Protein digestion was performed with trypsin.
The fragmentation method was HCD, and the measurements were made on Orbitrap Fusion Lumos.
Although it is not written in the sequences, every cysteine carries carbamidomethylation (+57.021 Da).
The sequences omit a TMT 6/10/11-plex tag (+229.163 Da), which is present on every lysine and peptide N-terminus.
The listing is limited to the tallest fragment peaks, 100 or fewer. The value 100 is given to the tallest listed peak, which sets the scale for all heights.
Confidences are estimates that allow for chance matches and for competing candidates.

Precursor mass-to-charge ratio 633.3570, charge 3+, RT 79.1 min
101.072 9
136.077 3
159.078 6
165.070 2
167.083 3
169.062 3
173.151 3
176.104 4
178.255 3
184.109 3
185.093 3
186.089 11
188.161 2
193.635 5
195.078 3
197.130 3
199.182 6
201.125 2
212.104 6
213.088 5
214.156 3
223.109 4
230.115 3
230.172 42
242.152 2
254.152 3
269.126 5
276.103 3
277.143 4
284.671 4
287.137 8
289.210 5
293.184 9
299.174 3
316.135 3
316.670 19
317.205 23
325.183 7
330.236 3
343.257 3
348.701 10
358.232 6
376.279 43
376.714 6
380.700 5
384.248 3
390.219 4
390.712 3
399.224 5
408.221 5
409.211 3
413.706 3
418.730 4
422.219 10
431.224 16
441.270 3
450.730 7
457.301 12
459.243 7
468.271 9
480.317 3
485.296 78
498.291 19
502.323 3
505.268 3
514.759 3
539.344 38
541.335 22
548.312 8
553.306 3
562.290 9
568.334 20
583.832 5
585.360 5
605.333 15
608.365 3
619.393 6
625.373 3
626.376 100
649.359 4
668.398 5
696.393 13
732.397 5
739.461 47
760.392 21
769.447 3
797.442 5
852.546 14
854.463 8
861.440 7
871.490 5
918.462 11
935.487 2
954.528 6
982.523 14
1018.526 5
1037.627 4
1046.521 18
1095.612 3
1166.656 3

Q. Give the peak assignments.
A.
* 376.279 = y1 +K
* 539.344 = y2 +Y
* 626.376 = y3 +S
* 739.461 = y4 +I
* 852.546 = y5 +L
* 1037.627 = y7 +GQ
* 317.205 = b1 +S
* 485.296 = b3 +PA
* 760.392 = b5 +M[Oxidation]Q
* 861.440 = b6 +T
* 918.462 = b7 +G
* 1046.521 = b8 +Q
* 608.365 = y3-H2O
* 568.334 = b4-CH4SO
* 696.393 = b5-CH4SO
* 797.442 = b6-CH4SO
* 854.463 = b7-CH4SO
* 982.523 = b8-CH4SO
* 1095.612 = b9-CH4SO
* 289.210 = a1
* 457.301 = a3
* 732.397 = a5
* 1018.526 = a8
* 159.078 = int TG
* 186.089 = int GQ
* 201.125 = int IS
* 212.104 = int QT-H2O
* 214.156 = int QL-CO
* 230.115 = int QT
* 242.152 = int QL
* 269.126 = int QTG-H2O
* 276.103 = int M[Oxidation]Q
* 287.137 = int QTG
* 299.174 = int GQL
* 316.135 = int PAM[Oxidation]
* 101.072 = immonium Q
* 136.077 = immonium Y
* 230.172 = cleaved tag

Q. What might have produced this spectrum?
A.
#1 SPAM[Oxidation]QTGQLISYK (very strong, 99%)

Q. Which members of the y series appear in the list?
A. y1, y2, y3, y4, y5 and y7.

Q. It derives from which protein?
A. DUF3786 domain-containing protein (Dhaf_3721, B8FRH7), residues 79 to 91.